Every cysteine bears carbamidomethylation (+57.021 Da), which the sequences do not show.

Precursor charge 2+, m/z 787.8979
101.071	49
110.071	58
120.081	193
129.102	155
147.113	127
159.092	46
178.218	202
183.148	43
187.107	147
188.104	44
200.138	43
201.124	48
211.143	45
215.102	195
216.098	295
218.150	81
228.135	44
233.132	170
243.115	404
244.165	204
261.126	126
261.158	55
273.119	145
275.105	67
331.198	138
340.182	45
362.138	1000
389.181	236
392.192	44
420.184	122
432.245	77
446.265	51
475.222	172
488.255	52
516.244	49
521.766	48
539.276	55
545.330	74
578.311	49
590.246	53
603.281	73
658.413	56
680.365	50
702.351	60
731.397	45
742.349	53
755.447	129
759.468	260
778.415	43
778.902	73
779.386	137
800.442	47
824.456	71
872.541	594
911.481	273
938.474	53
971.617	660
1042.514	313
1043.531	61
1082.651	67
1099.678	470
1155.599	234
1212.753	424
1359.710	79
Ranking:
1. NTGFLMSSYKVEAK | 99%
Elemental formula: C70H111N17O22S; Calculated monoisotopic mass: 1573.7810 Da; Error: +0.1 ppm; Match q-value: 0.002; Measured neutral mass: 1573.781 Da; Residues whose order the peaks leave open: N1-T2, S8-K10, V11-E12
Assigned peaks:
* 120.081 = F immonium
* 129.102 = y1-18
* 147.113 = y1
* 188.104 = a2
* 200.138 = y2-18
* 201.124 = y2-17
* 216.098 = b2
* 218.150 = y2
* 273.119 = b3
* 392.192 = a4
* 420.184 = b4
* 446.265 = y4
* 516.244 = b5-17
* 521.766 = y9(2+)
* 578.311 = y10(2+)
* 680.365 = y12(2+)
* 778.902 = precursor-18(2+)
* 779.386 = precursor-17(2+)
* 824.456 = y7
* 911.481 = y8
* 1042.514 = y9
* 1043.531 = y9 M+1
* 1155.599 = y10
* 1359.710 = y12

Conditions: Sample details: run type: standard; material: synthetic tryptic peptide pool. Instrument and fragmentation method: Orbitrap Fusion ETD, HCD. Source: synthetic peptides.